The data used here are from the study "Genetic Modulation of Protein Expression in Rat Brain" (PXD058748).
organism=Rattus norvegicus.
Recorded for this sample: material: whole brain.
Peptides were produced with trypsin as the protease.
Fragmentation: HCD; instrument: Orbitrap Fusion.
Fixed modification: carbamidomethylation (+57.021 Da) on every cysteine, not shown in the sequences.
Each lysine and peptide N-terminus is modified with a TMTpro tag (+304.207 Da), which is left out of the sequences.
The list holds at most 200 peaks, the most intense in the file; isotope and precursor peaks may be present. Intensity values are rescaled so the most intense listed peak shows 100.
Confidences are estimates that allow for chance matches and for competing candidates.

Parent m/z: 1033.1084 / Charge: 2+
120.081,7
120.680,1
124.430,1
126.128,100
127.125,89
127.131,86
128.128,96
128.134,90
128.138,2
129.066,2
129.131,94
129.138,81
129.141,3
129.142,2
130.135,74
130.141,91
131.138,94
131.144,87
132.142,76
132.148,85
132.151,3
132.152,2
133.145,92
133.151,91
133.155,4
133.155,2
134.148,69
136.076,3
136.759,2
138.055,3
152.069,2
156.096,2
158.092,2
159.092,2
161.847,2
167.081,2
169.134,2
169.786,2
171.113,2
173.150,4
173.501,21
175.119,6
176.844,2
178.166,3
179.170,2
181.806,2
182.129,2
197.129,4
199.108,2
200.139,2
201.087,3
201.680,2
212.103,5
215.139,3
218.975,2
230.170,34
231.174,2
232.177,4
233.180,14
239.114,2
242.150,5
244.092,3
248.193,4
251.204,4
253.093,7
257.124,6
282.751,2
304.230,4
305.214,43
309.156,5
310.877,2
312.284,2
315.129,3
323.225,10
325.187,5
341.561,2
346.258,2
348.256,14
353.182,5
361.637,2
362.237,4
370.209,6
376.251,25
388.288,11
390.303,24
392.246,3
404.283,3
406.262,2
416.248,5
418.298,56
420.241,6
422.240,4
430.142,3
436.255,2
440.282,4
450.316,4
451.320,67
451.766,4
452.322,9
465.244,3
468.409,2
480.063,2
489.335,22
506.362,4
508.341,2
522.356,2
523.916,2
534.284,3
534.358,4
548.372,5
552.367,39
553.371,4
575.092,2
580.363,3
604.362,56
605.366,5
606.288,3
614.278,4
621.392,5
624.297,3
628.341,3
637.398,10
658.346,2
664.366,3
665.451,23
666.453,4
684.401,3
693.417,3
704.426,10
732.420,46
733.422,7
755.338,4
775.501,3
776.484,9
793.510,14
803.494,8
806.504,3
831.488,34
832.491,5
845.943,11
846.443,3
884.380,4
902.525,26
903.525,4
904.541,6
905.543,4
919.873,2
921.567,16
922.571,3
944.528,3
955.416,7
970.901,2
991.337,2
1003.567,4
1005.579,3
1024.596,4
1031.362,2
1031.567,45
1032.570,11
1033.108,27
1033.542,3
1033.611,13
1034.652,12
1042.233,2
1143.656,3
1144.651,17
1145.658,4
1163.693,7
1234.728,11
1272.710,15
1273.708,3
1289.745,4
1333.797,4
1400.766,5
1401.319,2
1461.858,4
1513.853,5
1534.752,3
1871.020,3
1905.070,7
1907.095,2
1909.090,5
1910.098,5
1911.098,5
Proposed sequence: LADQVAEIQQLTK, 0.99
Modifications: only the fixed ones
Calculated mass: 2064.2076 Da
Share of listed intensity explained: 80%
Cleavages seen: 11 of 12
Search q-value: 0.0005
Peak annotations: {"126.13": "reporter ion", "128.13": "reporter ion", "131.14": "reporter ion", "129.13": "reporter ion", "133.15": "reporter ion", "133.15": "reporter ion", "130.14": "reporter ion", "128.13": "reporter ion", "127.13": "reporter ion", "131.14": "reporter ion", "127.13": "reporter ion", "132.15": "reporter ion", "129.14": "reporter ion", "132.14": "reporter ion", "130.14": "reporter ion", "134.15": "reporter ion", "451.32": "y1+", "418.30": "b1+", "604.36": "b3+", "732.42": "b4+", "305.21": "intact tag", "552.37": "y2+", "831.49": "b5+", "1033.11": "parent++", "902.53": "b6+", "390.30": "a1+", "665.45": "y3+", "489.34": "b2+", "1144.65": "b8+", "921.57": "y5+", "1272.71": "b9+", "793.51": "y4+", "1033.61": "parent++ isotope", "1234.73": "y8+", "704.43": "a4+", "452.32": "y1+ isotope", "776.48": "y4-NH3+", "803.49": "a5+", "733.42": "b4+ isotope", "1163.69": "y7+", "257.12": "int. QQ", "370.21": "int. IQQ", "904.54": "y5-NH3+", "1400.77": "b10+", "242.15": "int. IQ", "605.37": "b3+ isotope", "832.49": "b5+ isotope", "1513.85": "b11+", "197.13": "int. LT-H2O", "666.45": "y3+ isotope", "1145.66": "b8+ isotope", "1333.80": "y9+", "1461.86": "y10+", "905.54": "y5-NH3+ isotope", "1024.60": "parent-NH3++", "133.16": "reporter ion", "553.37": "y2+ isotope", "534.36": "y2-H2O+", "903.53": "b6+ isotope", "132.15": "reporter ion", "129.14": "reporter ion", "315.13": "int. ADQ", "201.09": "int. AE", "922.57": "y5+ isotope", "1273.71": "b9+ isotope", "215.14": "int. LT", "775.50": "y4-H2O+", "244.09": "int. DQ", "133.16": "reporter ion", "128.14": "reporter ion", "132.15": "reporter ion", "171.11": "int. VA", "129.14": "reporter ion"}